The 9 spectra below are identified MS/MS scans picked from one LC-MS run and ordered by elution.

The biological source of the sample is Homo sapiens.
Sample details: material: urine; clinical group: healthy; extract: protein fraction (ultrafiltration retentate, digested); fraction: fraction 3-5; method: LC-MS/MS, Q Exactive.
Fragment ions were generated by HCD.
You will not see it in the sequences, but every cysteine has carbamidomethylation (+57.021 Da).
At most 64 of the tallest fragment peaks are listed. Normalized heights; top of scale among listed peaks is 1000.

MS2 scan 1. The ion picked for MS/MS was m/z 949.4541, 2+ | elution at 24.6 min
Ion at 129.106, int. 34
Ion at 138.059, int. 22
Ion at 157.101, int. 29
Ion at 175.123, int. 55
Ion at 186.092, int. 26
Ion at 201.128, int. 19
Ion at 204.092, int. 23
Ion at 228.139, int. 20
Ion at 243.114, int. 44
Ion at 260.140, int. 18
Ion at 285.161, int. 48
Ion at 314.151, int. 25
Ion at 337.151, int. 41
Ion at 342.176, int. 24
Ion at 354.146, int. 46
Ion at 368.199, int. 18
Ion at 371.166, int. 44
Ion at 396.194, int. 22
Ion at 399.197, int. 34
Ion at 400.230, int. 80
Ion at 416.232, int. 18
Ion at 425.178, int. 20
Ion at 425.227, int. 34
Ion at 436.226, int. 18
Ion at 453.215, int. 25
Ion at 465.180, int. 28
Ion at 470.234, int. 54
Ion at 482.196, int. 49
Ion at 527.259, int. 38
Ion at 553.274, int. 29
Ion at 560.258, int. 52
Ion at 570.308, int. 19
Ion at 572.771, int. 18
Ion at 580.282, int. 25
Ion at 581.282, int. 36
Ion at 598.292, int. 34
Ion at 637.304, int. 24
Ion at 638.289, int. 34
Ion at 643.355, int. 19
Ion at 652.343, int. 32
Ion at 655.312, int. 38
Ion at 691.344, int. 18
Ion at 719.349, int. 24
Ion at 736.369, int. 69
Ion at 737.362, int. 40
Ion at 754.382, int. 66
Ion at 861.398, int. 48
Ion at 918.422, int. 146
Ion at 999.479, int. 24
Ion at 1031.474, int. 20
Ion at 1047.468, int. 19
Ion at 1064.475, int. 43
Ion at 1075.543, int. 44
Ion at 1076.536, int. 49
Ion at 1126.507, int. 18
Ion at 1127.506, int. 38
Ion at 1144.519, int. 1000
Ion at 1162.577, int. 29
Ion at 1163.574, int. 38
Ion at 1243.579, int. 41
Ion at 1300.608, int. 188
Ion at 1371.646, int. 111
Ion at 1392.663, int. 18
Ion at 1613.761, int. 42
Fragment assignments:
400.230: y3+ +PQR
560.258: y4+ +C
861.398: y7+ +PGF
918.422: y8+ +G
1047.468: y9+ +E
1144.519: y10+ +P
572.771: y10++
1243.579: y11+ +V
1300.608: y12+ +G
1371.646: y13+ +A
1613.761: y16+ +GGQ
342.176: b4+
399.197: b5+ +G
527.259: b6+ +Q
598.292: b7+ +A
655.312: b8+ +G
754.382: b9+ +V
1126.507: y10-H2O+
1127.506: y10-NH3+
580.282: b7-H2O+
637.304: b8-H2O+
638.289: b8-NH3+
736.369: b9-H2O+
737.362: b9-NH3+
371.166: internal QGGQ
Best hit: GVQGGQAGVPEGPGFCPQR
Est. probability: 0.99
Molecular formula: C80H124N26O26S | Bonds covered: 12 of 18 | From protein: Collagen alpha-3(V) chain (COL5A3, P25940) | Order not fixed by the main ion series: G1-Q3, P13-F15, P17-R19

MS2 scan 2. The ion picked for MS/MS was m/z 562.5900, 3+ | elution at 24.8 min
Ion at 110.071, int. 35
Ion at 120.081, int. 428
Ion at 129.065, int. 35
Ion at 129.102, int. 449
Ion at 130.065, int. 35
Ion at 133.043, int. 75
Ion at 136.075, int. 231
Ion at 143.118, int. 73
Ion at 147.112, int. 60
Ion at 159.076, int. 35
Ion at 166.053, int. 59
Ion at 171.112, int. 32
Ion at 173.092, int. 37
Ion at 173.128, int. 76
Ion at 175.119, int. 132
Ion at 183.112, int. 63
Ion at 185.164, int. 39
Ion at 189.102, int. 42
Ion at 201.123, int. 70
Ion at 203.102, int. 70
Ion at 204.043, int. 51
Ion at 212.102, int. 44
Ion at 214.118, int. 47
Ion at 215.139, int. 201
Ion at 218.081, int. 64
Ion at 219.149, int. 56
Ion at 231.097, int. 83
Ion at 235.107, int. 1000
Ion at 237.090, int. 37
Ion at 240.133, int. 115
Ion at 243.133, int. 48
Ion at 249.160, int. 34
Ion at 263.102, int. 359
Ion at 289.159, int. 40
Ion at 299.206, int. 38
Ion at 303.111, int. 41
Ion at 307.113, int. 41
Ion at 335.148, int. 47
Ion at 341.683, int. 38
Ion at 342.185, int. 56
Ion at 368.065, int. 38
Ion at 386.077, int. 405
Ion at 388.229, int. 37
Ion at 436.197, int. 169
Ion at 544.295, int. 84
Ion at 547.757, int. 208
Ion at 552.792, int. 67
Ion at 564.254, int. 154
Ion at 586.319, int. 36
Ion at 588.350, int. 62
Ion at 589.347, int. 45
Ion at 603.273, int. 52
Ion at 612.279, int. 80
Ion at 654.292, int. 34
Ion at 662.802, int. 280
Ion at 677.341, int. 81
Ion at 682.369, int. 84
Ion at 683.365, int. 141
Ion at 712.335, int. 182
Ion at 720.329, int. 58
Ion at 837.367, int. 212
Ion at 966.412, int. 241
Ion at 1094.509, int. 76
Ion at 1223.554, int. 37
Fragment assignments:
175.119: y1+ +R
335.148: y2+ +C
436.197: y3+ +T
564.254: y4+ +Q
677.341: y5+ +L
837.367: y6+ +C
966.412: y7+ +E
1094.509: y8+ +K
547.757: y8++
1223.554: y9+ +E
612.279: y9++
662.802: y10++ +T
712.335: y11++ +V
263.102: b2+ +N[Deamidated]F
603.273: y9-H2O++
654.292: y10-NH3++
235.107: a2+
173.128: internal VT-CO
183.112: internal VT-H2O
201.123: internal VT
203.102: internal TE-CO
231.097: internal TE
120.081: imm(F)
133.043: imm(C(cam))
Best hit: N[Deamidated]FVTEKECLQTCR
Est. probability: 0.99
Molecular formula: C69H112N20O25S2 | Bonds covered: 11 of 12 | From protein: Protein AMBP (AMBP, P02760) | Order not fixed by the main ion series: N1-F2

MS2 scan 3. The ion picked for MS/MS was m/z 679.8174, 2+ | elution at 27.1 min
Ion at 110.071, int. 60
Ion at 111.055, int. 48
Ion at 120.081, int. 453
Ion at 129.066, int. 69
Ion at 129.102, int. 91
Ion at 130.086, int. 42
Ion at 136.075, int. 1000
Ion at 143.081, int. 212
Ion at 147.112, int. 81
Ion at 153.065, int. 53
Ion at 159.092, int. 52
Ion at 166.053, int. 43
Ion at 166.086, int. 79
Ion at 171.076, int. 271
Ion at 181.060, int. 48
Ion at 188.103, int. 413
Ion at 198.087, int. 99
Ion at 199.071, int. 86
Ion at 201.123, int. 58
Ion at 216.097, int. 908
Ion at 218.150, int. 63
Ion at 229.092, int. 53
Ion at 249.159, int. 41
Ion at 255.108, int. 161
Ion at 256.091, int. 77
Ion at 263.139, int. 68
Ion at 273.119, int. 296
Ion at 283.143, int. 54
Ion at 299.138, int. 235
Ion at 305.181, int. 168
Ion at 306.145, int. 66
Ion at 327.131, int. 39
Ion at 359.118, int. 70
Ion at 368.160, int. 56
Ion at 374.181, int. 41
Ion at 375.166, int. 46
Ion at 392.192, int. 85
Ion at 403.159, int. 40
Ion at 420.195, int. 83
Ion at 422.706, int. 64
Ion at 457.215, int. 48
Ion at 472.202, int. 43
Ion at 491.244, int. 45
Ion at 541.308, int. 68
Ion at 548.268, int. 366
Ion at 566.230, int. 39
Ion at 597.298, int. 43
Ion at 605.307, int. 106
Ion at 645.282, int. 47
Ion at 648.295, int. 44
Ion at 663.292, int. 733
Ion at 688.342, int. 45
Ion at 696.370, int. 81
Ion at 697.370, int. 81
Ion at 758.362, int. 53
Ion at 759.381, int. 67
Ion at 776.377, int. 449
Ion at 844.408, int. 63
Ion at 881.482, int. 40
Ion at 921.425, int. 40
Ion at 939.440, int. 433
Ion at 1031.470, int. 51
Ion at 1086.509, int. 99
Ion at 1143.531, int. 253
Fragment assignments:
147.112: y1+ +K
218.150: y2+ +A
305.181: y3+ +S
491.244: y5+ +AD
548.268: y6+ +G
663.292: y7+ +N[Deamidated]
776.377: y8+ +L
939.440: y9+ +Y
1086.509: y10+ +F
1143.531: y11+ +G
216.097: b2+ +NT
273.119: b3+ +G
129.102: y1-H2O+
130.086: y1-NH3+
201.123: y2-NH3+
645.282: y7-H2O+
758.362: y8-H2O+
198.087: b2-H2O+
199.071: b2-NH3+
255.108: b3-H2O+
256.091: b3-NH3+
403.159: b4-NH3+
188.103: a2+
129.066: internal GA
306.145: internal TGF
359.118: internal N[Deamidated]GAD
368.160: internal GFY
120.081: imm(F)
136.075: imm(Y)
Best hit: NTGFYLN[Deamidated]GADSAK
Est. probability: 0.99
Molecular formula: C59H87N15O22 | Bonds covered: 10 of 12 | From protein: Beta-2-glycoprotein 1 (APOH, P02749) | Order not fixed by the main ion series: N1-T2, A9-D10

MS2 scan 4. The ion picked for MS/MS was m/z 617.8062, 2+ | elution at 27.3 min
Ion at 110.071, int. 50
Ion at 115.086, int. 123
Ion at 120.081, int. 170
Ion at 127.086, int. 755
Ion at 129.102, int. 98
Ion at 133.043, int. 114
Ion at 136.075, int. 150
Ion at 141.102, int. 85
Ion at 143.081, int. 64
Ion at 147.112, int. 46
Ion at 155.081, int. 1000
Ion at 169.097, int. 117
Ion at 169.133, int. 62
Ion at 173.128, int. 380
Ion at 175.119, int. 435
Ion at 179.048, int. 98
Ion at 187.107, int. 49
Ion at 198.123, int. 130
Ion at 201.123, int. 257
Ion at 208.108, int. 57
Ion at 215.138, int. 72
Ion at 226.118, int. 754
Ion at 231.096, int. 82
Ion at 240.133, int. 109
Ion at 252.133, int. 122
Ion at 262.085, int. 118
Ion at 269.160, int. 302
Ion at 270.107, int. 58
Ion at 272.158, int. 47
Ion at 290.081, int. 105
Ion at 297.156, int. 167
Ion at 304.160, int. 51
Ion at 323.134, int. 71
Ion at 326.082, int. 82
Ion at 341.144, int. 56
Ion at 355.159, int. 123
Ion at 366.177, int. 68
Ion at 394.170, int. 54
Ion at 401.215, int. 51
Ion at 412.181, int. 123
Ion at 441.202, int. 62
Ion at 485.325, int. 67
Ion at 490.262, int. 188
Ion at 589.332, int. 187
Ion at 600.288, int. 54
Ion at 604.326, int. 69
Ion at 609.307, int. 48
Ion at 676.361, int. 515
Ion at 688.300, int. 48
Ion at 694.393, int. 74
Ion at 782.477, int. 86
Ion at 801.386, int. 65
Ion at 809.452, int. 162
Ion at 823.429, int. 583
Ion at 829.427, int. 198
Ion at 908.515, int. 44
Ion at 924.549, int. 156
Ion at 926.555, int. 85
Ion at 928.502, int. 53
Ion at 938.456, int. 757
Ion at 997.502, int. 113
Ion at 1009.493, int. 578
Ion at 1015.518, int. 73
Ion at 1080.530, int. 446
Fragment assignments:
175.119: y1+ +R
304.160: y2+ +E
490.262: y4+ +SV
589.332: y5+ +V
676.361: y6+ +S
823.429: y7+ +F
938.456: y8+ +D
1009.493: y9+ +A
1080.530: y10+ +A
155.081: b2+ +GP
226.118: b3+ +A
297.156: b4+ +A
412.181: b5+ +D
208.108: b3-H2O+
394.170: b5-H2O+
127.086: a2+
198.123: a3+
269.160: a4+
115.086: internal AA-CO
141.102: internal PA-CO
143.081: internal AA
169.097: internal PA
187.107: internal SV
240.133: internal PAA
355.159: internal PAAD
120.081: imm(F)
Best hit: GPAADFSVSVER
Est. probability: 0.99
Molecular formula: C53H83N15O19 | Bonds covered: 9 of 11 | From protein: Alpha-N-acetylglucosaminidase (NAGLU, P54802) | Order not fixed by the main ion series: G1-P2, S9-V10

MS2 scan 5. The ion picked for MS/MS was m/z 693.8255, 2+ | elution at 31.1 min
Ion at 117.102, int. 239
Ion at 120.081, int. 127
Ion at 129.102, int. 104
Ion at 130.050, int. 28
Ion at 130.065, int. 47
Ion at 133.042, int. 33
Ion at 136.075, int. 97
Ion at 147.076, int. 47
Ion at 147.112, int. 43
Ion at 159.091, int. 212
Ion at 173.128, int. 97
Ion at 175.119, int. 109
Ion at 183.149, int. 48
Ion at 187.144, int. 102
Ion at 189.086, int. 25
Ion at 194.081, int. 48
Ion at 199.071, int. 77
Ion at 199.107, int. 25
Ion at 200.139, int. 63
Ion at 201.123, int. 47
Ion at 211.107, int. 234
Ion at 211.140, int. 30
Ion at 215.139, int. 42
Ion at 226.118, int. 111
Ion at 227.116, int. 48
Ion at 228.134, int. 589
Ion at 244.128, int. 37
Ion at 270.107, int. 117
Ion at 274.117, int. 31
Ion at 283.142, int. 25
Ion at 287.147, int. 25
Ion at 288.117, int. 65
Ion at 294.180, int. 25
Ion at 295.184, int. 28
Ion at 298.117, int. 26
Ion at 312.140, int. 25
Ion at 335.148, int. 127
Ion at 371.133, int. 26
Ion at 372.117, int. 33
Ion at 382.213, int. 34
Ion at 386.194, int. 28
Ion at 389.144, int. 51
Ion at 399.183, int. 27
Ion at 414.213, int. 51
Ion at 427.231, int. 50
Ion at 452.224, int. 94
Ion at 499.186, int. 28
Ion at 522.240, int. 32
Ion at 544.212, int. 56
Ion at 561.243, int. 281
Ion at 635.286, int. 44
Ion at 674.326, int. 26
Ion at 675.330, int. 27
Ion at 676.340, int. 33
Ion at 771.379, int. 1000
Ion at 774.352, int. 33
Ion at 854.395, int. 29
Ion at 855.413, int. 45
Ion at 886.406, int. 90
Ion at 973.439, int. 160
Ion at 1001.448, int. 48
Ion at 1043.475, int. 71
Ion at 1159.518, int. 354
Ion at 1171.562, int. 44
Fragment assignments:
175.119: y1+ +R
335.148: y2+ +C
561.243: y4+ +PE
674.326: y5+ +L
771.379: y6+ +P
386.194: y6++
886.406: y7+ +D
973.439: y8+ +S
1159.518: y9+ +W
228.134: b2+ +VQ
414.213: b3+ +W
544.212: y4-NH3+
635.286: y10-H2O++
211.107: b2-NH3+
200.139: a2+
274.117: internal WS
371.133: internal WSD-H2O
389.144: internal WSD
133.042: imm(C(cam))
159.091: imm(W)
Best hit: VQWSDPLPECR
Est. probability: 0.99
Molecular formula: C60H91N17O19S | Bonds covered: 8 of 10 | From protein: Complement decay-accelerating factor (CD55, P08174) | Order not fixed by the main ion series: V1-Q2, P8-E9

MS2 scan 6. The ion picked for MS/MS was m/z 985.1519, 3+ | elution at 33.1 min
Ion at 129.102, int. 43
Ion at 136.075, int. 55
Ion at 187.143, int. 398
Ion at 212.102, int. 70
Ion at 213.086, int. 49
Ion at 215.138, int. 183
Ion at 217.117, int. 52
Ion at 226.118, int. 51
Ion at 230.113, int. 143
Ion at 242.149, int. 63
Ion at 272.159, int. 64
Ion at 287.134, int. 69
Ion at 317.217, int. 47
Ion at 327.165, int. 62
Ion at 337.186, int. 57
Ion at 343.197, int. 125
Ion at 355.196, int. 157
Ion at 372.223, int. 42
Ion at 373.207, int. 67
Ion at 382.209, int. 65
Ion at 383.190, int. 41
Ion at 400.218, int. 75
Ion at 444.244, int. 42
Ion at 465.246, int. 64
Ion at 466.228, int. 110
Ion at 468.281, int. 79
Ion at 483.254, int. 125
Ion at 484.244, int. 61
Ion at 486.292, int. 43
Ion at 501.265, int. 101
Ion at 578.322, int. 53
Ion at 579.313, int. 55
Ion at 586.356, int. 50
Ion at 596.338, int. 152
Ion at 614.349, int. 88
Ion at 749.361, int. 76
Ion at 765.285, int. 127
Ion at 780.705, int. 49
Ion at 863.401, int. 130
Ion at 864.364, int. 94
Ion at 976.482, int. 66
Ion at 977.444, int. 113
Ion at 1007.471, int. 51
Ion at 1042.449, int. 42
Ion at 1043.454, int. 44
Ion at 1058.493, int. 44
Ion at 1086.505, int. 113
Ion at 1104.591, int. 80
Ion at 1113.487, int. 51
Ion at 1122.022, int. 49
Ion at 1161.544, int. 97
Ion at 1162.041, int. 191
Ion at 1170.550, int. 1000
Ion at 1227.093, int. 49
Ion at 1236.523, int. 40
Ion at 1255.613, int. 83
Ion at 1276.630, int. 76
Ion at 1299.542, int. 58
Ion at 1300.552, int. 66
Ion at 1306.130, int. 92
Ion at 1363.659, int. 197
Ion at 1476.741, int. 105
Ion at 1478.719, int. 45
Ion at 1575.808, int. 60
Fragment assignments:
317.217: y3+ +GIK
749.361: y7+
863.401: y8+ +N
976.482: y9+ +I
1276.630: y12+ +GDK
1363.659: y13+ +S
1476.741: y14+ +I
1575.808: y15+ +V
1007.471: y18++ +YCD
1086.505: y20++ +GT
1122.022: y21++ +A
1170.550: y22++ +P
1227.093: y23++ +L
1306.130: y25++ +TG
215.138: b2+ +TL
343.197: b3+ +Q
444.244: b4+ +T
501.265: b5+ +G
614.349: b6+ +L
129.102: y1-H2O+
1161.544: y22-H2O++
1162.041: y22-NH3++
483.254: b5-H2O+
484.244: b5-NH3+
596.338: b6-H2O+
187.143: a2+
586.356: a6+
212.102: internal QT-H2O
226.118: internal PAG
230.113: internal QT
242.149: internal LQ
272.159: internal TGL
287.134: internal QTG
327.165: internal PAGT
400.218: internal LQTG
136.075: imm(Y)
Best hit: TLQTGLPAGTYCDVISGDKINGNCTGIK
Est. probability: 0.99
Molecular formula: C124H205N35O44S2 | Bonds covered: 16 of 27 | Order not fixed by the main ion series: T1-L2, G9-T10, Y11-D13, G17-K19, G22-T25, G26-K28

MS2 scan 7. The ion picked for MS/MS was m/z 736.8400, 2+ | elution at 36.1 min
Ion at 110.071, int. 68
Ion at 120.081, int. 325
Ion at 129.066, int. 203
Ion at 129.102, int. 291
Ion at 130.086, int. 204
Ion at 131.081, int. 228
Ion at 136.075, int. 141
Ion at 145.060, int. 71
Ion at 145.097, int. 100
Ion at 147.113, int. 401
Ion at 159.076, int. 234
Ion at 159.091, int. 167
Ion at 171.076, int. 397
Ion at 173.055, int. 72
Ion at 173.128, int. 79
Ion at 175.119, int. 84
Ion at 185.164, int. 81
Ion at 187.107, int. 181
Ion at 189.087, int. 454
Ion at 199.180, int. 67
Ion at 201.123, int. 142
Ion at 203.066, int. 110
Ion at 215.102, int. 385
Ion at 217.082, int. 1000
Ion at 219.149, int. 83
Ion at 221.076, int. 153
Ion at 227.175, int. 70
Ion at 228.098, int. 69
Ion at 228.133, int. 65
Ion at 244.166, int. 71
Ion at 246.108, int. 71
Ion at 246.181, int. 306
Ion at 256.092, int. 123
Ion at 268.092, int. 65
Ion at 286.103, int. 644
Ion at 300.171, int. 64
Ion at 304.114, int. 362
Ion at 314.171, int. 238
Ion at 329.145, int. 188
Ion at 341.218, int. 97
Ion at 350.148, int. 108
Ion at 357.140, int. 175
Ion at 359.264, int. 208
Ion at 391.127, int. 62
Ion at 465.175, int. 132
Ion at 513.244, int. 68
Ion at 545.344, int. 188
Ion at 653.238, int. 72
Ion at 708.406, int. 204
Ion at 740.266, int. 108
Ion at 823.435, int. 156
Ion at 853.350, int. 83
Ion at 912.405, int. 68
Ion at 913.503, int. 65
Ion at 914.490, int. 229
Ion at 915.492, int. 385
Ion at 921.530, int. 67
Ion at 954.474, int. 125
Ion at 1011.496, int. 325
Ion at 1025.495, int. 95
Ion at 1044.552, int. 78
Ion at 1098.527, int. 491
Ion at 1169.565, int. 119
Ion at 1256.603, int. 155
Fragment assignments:
147.113: y1+ +K
246.181: y2+ +V
359.264: y3+ +I
545.344: y4+ +W
708.406: y5+ +Y
823.435: y6+ +D
954.474: y7+ +M
1011.496: y8+ +G
1098.527: y9+ +S
1169.565: y10+ +A
1256.603: y11+ +S
217.082: b2+ +TD
304.114: b3+ +S
129.102: y1-H2O+
130.086: y1-NH3+
286.103: b3-H2O+
357.140: b4-H2O+
189.087: a2+
131.081: internal SA-CO
145.060: internal SG
159.076: internal SA
203.066: internal DS
228.098: internal SAS-H2O
246.108: internal SAS
300.171: internal WI
350.148: internal YW
391.127: internal SGMD
465.175: internal DYW
136.075: imm(Y)
159.091: imm(W)
Best hit: TDSASGMDYWIVK
Est. probability: 0.99
Molecular formula: C65H97N15O22S | Bonds covered: 11 of 12 | From protein: Dipeptidyl peptidase 1 (CTSC, P53634) | Order not fixed by the main ion series: T1-D2

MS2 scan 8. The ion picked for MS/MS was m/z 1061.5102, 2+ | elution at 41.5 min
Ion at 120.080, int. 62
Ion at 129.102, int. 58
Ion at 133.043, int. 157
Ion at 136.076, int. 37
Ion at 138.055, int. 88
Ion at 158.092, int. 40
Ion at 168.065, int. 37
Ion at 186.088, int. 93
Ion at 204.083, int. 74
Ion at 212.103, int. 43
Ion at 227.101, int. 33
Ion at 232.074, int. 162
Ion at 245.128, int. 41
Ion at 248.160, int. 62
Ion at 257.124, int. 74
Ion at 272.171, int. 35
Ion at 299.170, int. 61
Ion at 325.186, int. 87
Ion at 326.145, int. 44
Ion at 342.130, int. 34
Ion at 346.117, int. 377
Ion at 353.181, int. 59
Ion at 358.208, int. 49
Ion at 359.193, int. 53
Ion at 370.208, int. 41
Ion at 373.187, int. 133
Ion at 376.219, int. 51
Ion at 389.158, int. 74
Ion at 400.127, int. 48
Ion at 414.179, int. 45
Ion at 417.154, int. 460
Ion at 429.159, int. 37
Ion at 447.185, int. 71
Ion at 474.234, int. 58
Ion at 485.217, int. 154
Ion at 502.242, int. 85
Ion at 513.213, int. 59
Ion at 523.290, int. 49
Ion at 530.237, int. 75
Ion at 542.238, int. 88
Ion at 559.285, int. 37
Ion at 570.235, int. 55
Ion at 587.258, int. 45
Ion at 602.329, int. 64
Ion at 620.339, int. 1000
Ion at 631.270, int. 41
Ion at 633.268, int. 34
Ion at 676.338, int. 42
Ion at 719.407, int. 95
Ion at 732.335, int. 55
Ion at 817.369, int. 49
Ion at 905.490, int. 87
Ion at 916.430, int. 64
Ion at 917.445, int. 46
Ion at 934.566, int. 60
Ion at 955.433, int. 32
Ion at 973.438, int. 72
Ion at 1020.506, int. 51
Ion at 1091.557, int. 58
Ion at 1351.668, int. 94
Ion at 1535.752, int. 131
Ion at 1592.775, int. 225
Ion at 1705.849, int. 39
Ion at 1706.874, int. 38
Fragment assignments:
248.160: y2+ +TK
376.219: y3+ +Q
523.290: y4+ +F
620.339: y5+ +P
719.407: y6+ +V
905.490: y7+ +W
1020.506: y8+ +D
1091.557: y9+ +A
1351.668: y11+ +PY
676.338: y11++
1535.752: y13+ +PS
1592.775: y14+ +G
1705.849: y15+ +L
232.074: b2+ +CA
346.117: b3+ +N
417.154: b4+ +A
530.237: b5+ +L
587.258: b6+ +G
129.102: y1-H2O+
358.208: y3-H2O+
359.193: y3-NH3+
602.329: y5-H2O+
400.127: b4-NH3+
513.213: b5-NH3+
570.235: b6-NH3+
133.043: a1+
389.158: a4+
502.242: a5+
158.092: internal AN-CO
186.088: internal AN
245.128: internal PF
257.124: internal ANA
299.170: internal NAL
370.208: internal ANAL
373.187: internal PFQ
447.185: internal PYAD
474.234: internal PFQT
631.270: internal PSPYAD
633.268: internal PYADW
732.335: internal PYADWV
120.080: imm(F)
136.076: imm(Y)
Best hit: CANALGPSPYADWVPFQTK
Est. probability: 0.99
Molecular formula: C97H140N24O28S | Bonds covered: 14 of 18 | From protein: Tyrosine-protein kinase receptor TYRO3 (TYRO3, Q06418) | Order not fixed by the main ion series: C1-A2, P7-S8, P9-Y10, T18-K19

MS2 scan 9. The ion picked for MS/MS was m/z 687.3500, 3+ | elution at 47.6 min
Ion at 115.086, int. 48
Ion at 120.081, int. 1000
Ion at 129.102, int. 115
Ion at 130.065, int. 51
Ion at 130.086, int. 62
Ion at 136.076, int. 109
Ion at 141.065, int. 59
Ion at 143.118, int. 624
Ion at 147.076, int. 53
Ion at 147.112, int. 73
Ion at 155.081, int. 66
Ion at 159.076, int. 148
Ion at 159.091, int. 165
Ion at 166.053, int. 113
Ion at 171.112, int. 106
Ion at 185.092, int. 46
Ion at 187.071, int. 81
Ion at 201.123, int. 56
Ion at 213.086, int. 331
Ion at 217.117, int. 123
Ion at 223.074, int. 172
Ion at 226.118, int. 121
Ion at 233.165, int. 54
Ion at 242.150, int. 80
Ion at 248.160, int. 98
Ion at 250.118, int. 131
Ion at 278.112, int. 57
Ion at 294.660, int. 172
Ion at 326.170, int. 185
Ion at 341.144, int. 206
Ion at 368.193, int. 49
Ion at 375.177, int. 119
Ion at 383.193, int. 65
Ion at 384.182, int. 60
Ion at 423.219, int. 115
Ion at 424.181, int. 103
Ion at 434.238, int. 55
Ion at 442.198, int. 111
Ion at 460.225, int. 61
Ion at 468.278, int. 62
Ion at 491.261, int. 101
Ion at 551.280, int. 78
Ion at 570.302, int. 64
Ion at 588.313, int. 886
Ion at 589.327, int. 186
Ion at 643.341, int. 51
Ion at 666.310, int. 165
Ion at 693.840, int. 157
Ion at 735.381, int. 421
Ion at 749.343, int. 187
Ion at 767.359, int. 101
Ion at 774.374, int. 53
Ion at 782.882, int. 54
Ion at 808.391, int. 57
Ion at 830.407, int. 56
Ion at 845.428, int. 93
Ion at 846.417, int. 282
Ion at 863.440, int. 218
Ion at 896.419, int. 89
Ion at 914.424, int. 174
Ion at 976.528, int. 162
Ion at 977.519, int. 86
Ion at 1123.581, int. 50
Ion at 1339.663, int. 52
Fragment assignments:
147.112: y1+ +K
248.160: y2+ +T
434.238: y3+ +W
491.261: y4+ +G
588.313: y5+ +P
294.660: y5++
735.381: y6+ +F
368.193: y6++
863.440: y7+ +Q
976.528: y8+ +I
1123.581: y9+ +F
1339.663: y11+ +DT
171.112: b2+ +GI
383.193: b4+ +PD
129.102: y1-H2O+
130.086: y1-NH3+
570.302: y5-H2O+
845.428: y7-H2O+
846.417: y7-NH3+
423.219: y7-H2O++
774.374: y13-NH3++
143.118: a2+
155.081: internal PG
185.092: internal PD-CO
213.086: internal PD
226.118: internal PQ
242.150: internal IQ
326.170: internal IPD
341.144: internal PQD
551.280: internal PDLPQ
666.310: internal PDLPQD
120.081: imm(F)
159.091: imm(W)
Best hit: GIPDLPQDTFIQFPGWTK
Est. probability: 0.90
Molecular formula: C98H142N22O27 | Bonds covered: 12 of 17 | From protein: Beta-galactosidase (GLB1, P16278) | Order not fixed by the main ion series: G1-I2, P3-D4, L5-Q7, D8-T9